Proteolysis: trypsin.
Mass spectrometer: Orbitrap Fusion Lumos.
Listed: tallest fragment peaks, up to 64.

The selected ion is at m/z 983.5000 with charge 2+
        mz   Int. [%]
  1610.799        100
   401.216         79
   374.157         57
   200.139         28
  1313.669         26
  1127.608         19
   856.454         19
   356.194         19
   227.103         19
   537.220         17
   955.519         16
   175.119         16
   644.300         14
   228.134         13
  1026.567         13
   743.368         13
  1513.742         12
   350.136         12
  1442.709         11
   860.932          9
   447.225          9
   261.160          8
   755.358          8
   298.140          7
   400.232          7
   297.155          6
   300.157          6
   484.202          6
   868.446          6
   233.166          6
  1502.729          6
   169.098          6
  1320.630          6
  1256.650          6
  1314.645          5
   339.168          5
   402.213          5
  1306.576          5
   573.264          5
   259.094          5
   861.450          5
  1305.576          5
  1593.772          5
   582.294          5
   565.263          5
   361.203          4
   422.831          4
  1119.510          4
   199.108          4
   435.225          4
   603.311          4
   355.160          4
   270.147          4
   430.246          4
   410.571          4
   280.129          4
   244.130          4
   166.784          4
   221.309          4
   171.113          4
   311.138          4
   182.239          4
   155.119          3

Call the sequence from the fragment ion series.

Neutral precursor mass: 1964.985 Da, from m/z 983.5000 at charge 2+.

With water plus a proton (19.018) as the starting point, the y ladder from the C-terminus reads:
y1 175.119: +156.101 = R
y3 401.216: +226.097 = a gap consistent with E + P
y5 573.264: +172.048 = a gap consistent with D + G
y6 644.300: +71.036 = A
y7 743.368: +99.068 = V
y8 856.454: +113.086 = L/I
y9 955.519: +99.065 = V
y10 1026.567: +71.048 = A
y11 1127.608: +101.041 = T
y12 1256.650: +129.042 = E
y13 1313.669: +57.019 = G
y14 1442.709: +129.040 = E
y15 1513.742: +71.033 = A
y16 1610.799: +97.057 = P
Step from the last y ion to MH+: 355.19 = an unresolved gap

b series, N-terminal end first, starting from the mass of a proton (1.007):
b2 228.134: +227.127 = a gap consistent with A + R, or L/I + N, or Q + V
b3 356.194: +128.060 = Q

From these steps alone: [227.127]QPAEGETAVLVA[172.048][226.097]R. Mass does not tell L from I, so L stands for either.

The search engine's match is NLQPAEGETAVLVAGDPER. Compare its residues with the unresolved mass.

227.127: NL, 227.127 by calculation
172.048: GD, 172.048 by calculation
226.097: PE, 226.095 by calculation
Total: 1964.980 Da calculated, 1964.985 Da from the precursor.

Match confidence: firm, 99%
Matched peaks: 175.119 y1 | 401.216 y3 | 573.264 y5 | 644.300 y6 | 743.368 y7 | 856.454 y8 | 955.519 y9 | 1026.567 y10 | 1127.608 y11 | 1256.650 y12 | 1313.669 y13 | 1442.709 y14 | 1513.742 y15 | 1610.799 y16 | 228.134 b2 | 356.194 b3 | 1593.772 y16-NH3 | 860.932 y17-H2O(2+) | 339.168 b3-NH3 | 200.139 a2 | 169.098 PA internal | 171.113 AV internal | 199.108 PE-CO internal | 227.103 PE internal | 280.129 PAE-H2O internal | 297.155 QPA internal | 298.140 PAE internal | 355.160 PAEG internal | 484.202 PAEGE internal